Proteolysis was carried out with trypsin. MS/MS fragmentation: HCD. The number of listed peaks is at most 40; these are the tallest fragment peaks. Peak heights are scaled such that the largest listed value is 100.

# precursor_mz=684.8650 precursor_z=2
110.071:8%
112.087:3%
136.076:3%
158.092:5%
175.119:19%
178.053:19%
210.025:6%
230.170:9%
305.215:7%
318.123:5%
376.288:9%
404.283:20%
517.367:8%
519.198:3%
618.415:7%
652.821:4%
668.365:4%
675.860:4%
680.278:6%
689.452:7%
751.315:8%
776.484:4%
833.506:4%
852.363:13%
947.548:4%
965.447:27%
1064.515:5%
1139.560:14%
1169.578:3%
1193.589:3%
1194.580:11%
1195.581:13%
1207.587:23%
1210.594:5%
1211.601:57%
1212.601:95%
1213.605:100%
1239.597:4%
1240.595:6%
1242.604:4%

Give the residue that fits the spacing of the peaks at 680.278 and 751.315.
Subtraction gives 71.037, which matches the residue mass of alanine (A) (71.037).

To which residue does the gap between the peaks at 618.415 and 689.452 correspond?
The peaks are 71.037 apart, matching alanine (A) with residue mass 71.037.

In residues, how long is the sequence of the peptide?
10 residues in total.

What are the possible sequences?
[TMTpro]-VLTASGNSC[Carbamidomethyl]R
Posterior probability: 99%

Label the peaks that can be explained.
112.087 [Imm-R-NH3], 158.092 [y1-NH3+], 175.119 [y1+], 305.215 [whole tag], 318.123 [y2-NH3+], 376.288 [a1+], 404.283 [b1+], 517.367 [b2+], 519.198 [y4-NH3+], 618.415 [b3+], 675.860 [p-H2O++], 680.278 [y6+], 689.452 [b4+], 751.315 [y7+], 776.484 [b5+], 833.506 [b6+], 852.363 [y8+], 947.548 [b7+], 965.447 [y9+]

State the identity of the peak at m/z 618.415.
It is b3+ at m/z 618.415: the first 3 residues (VLT), charge 1+.

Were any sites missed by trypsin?
The peptide contains none.

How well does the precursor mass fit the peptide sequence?
The computed m/z is 684.8649; the error is therefore +0.2 ppm.